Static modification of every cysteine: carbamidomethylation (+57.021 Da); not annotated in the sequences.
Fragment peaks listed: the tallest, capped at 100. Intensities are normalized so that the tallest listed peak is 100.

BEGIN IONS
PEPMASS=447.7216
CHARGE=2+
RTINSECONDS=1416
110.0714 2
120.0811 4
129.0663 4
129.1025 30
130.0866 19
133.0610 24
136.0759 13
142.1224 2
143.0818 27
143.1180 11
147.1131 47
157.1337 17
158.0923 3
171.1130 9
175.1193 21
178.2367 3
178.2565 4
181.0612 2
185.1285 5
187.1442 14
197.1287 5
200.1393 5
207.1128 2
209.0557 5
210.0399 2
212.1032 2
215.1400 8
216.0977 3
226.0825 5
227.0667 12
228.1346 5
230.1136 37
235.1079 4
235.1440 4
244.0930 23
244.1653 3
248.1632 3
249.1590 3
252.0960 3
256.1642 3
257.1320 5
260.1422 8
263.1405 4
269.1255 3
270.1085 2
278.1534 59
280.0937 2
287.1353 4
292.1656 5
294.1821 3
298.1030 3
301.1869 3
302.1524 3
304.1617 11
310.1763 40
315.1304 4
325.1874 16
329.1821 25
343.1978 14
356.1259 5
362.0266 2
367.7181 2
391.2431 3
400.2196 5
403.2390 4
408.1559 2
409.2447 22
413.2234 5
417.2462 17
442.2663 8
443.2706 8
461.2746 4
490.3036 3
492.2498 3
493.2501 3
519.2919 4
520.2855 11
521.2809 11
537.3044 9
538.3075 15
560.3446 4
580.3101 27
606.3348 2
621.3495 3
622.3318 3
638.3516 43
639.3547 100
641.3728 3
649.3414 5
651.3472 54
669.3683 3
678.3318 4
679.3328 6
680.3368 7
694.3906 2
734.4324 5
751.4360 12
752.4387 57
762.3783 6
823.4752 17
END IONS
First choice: DQAYLER - 99%
Mods: none; Molecular formula: C38H59N11O14; Precursor mass error: +4.9 ppm; Explained intensity: 19%; Cleavages seen: 5 of 6
Assigned peaks:
m/z 136.0759: Imm-Y
m/z 158.0923: y1-NH3
m/z 175.1193: y1
m/z 216.0977: a2
m/z 226.0825: b2-H2O
m/z 227.0667: b2-NH3
m/z 244.0930: b2
m/z 287.1353: a3
m/z 298.1030: b3-NH3
m/z 304.1617: y2
m/z 315.1304: b3
m/z 400.2196: y3-NH3
m/z 417.2462: y3
m/z 580.3101: y4
m/z 651.3472: y5
m/z 762.3783: y6-NH3
Another precursor seems to contribute: AAITQVYK/2 at m/z 447.26, with b2 143.0818, y1 147.1131, b3 256.1642, y2 310.1763, y3 409.2447, y4 537.3044, y5 638.3516, y6 751.4360

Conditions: Species sampled: Moorella thermoacetica ATCC 39073. Experimental condition: strain: ATCC 39073. Digest: trypsin. Fragment spectra were generated by HCD and measured on Orbitrap Fusion Lumos.